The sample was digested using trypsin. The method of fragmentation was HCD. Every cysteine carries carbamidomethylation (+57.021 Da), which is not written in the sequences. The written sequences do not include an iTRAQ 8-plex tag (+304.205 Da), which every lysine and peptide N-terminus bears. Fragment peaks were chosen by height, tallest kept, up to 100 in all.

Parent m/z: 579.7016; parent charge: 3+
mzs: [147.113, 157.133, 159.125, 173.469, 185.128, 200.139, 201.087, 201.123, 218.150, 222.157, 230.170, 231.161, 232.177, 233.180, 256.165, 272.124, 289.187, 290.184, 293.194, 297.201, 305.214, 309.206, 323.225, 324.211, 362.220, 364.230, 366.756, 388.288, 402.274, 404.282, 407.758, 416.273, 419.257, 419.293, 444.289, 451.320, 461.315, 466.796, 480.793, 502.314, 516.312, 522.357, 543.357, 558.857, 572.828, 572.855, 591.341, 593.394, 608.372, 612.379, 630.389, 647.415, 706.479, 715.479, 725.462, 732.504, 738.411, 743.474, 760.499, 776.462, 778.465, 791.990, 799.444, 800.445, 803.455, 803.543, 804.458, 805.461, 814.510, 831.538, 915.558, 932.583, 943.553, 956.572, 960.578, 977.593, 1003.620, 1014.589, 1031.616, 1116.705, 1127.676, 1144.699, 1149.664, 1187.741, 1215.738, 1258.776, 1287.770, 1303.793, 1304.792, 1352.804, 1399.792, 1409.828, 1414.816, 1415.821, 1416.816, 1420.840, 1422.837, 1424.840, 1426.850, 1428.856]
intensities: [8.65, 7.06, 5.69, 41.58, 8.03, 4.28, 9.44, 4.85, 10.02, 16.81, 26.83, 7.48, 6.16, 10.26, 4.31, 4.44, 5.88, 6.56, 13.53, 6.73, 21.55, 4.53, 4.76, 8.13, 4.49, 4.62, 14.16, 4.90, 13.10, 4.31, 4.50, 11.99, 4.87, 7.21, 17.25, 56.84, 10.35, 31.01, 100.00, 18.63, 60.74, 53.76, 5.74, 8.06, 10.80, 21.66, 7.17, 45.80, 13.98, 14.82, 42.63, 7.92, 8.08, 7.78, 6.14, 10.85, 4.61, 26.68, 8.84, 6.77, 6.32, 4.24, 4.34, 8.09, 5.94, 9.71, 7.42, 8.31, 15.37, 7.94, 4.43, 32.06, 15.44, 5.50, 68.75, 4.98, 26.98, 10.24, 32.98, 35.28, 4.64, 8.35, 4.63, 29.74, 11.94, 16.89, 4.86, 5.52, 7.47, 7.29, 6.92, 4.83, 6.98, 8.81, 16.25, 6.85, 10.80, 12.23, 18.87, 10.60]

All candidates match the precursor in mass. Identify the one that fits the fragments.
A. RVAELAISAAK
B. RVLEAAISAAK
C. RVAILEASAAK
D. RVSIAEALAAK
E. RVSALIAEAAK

The answer is D. A count of matched b and y ions gives 11 for A, 10 for B, 10 for C, 21 for D and 14 for E.

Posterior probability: 99%
What each peak is: 157.13: internal IA-CO, 185.13: internal IA, 201.09: internal AE, 201.12: internal SI, 231.16: b1 2+, 256.17: internal ALA, 272.12: internal AEA, 297.20: y3 2+, 305.21: cleaved tag, 324.21: b3 2+, 364.23: y8 3+, 407.76: b5-NH3 2+, 416.27: b5 2+, 451.32: y1, 461.32: b1, 480.79: b6 2+, 516.31: b7 2+, 522.36: y2, 543.36: b2-NH3, 572.86: b8 2+, 593.39: y3, 608.37: b9 2+, 630.39: b3-NH3, 647.42: b3, 706.48: y4, 732.50: a4, 743.47: b4-NH3, 760.50: b4, 803.54: a5, 814.51: b5-NH3, 831.54: b5, 932.58: a6, 943.55: b6-NH3, 960.58: b6, 977.59: y7, 1003.62: a7, 1014.59: b7-NH3, 1031.62: b7, 1116.71: a8, 1127.68: b8-NH3, 1144.70: b8, 1187.74: a9, 1215.74: b9, 1258.78: y10-H2O